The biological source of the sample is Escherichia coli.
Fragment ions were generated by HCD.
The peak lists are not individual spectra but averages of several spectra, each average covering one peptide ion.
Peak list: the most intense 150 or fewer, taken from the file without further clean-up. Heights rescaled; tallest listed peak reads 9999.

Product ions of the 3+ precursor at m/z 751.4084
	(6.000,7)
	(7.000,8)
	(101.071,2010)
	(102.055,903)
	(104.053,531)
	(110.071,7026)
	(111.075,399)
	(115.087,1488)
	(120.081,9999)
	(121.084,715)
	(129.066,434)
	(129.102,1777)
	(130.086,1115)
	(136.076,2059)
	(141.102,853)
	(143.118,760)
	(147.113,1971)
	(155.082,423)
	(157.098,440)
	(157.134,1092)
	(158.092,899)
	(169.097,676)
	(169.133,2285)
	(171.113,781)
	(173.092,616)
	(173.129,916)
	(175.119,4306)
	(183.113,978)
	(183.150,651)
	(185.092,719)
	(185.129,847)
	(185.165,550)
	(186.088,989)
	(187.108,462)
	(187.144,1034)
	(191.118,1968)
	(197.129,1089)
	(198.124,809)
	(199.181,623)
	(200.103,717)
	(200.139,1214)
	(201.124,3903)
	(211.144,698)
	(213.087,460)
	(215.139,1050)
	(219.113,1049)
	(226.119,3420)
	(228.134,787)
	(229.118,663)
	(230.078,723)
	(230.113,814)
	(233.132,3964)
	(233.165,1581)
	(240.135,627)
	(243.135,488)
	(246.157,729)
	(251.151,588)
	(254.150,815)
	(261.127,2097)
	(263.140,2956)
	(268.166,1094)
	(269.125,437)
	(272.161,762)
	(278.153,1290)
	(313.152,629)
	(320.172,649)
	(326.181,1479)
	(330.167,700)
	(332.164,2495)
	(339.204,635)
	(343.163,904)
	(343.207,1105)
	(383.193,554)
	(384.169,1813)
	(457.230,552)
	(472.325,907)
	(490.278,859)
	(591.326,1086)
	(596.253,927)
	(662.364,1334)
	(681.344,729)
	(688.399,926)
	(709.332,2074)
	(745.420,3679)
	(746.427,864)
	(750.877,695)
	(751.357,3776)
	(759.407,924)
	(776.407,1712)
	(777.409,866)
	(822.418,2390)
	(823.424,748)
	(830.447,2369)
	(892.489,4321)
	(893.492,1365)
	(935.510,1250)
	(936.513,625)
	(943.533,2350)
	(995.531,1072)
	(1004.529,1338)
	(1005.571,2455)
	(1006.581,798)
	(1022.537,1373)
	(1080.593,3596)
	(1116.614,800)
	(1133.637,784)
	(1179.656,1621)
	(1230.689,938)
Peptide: M[Oxidation]VHPDIILSPQLFGSEILAR (99%)
Explained intensity: 43%
From protein: Voltage-gated potassium channel Kch (kch, P31069)
Residues: 356-375
Organism: Escherichia coli
Fragment annotation: 175.119: y1; 246.157: y2; 472.325: y4; 688.399: y6; 745.420: y7; 892.489: y8; 1005.571: y9; 1133.637: y10; 1230.689: y11; 384.169: b3; 596.253: b5; 709.332: b6; 822.418: b7; 935.510: b8; 1022.537: b9; 158.092: y1-NH3; 1116.614: y10-NH3; 183.113: b2-CH4SO; 320.172: b3-CH4SO; 1004.529: b9-H2O; 995.531: b18-NH3²⁺; 219.113: a2; 681.344: a6; 313.152: int SPQ; 330.167: int SEI; 339.204: int PQL; 101.071: Imm-Q; 102.055: Imm-E; 104.053: Imm-M; 110.071: Imm-H; 120.081: Imm-F; 111.075: Imm-H iso1; 121.084: Imm-F iso1; 746.427: y7 iso1; 823.424: b7 iso1; 893.492: y8 iso1; 936.513: b8 iso1; 1006.581: y9 iso1